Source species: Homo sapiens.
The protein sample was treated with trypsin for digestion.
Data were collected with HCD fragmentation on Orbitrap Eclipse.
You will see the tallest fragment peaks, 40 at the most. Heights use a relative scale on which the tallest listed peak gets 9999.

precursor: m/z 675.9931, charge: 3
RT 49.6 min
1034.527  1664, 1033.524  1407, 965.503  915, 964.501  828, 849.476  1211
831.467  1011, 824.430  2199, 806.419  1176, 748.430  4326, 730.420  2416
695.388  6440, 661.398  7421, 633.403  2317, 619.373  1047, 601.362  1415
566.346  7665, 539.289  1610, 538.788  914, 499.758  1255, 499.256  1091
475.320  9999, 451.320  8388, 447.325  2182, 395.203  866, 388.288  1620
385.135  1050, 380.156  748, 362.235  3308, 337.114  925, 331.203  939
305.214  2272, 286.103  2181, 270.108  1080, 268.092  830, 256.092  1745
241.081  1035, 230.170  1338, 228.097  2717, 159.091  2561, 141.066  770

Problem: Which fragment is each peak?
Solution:
- 451.320: y1
- 566.346: y2
- 695.388: y3
- 824.430: y4
- 362.235: b1
- 475.320: b2
- 661.398: b3
- 748.430: b4
- 849.476: b5
- 964.501: b6
- 806.419: y4-H2O
- 730.420: b4-H2O
- 831.467: b5-H2O
- 1033.524: b7-H3PO4
- 447.325: a2
- 633.403: a3
- 159.091: imm W
- 305.214: whole tag
- 965.503: b6 iso1
- 1034.527: b7-H3PO4 iso1

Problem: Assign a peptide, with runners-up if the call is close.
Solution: [+304.2071]-GLWSTDS[+79.9663]AEEDK[+304.2071]
Conf.: very high, 99%